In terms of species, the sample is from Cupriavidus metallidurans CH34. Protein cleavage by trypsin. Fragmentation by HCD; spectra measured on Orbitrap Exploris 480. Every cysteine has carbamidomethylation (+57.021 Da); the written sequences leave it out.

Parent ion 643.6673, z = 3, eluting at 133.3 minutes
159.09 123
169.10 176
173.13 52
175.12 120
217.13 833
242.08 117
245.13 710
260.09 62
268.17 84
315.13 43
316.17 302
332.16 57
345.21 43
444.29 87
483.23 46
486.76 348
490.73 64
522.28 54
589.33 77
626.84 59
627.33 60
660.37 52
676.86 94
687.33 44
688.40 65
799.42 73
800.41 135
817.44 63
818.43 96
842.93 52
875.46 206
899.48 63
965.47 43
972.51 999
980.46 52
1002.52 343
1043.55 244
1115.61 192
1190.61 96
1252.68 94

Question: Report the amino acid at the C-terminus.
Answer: R, that is, arginine.

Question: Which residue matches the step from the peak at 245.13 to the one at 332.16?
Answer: The peaks are 87.03 apart, matching serine (S) with residue mass 87.03.

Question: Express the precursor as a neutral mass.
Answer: Computed: 1927.980 Da. Method: (m/z − 1.00728) × 3.

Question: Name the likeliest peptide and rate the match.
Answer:
1. PFSPTFHLGQEVSVVER	0.99

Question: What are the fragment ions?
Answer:
mz,ion
217.13,a2
245.13,b2
1002.52,y9
1115.61,y10
800.41,y7-NH3
175.12,y1
589.33,y5
799.42,y14++
688.40,y6
817.44,y7
332.16,b3
842.93,y15++
483.23,int. PTFH
315.13,int. GQE

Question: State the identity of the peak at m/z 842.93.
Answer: The annotation at m/z 842.93 is y15++, which stands for the last 15 residues (SPTFHLGQEVSVVER), charge 2+.

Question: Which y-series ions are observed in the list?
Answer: y1, y5, y6, y7, y9, y10, y14 and y15.

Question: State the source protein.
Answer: Ferredoxin--NADP reductase 2 (Rmet_2452, Q1LKJ7), residues 98 to 114.

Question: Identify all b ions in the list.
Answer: b2 and b3.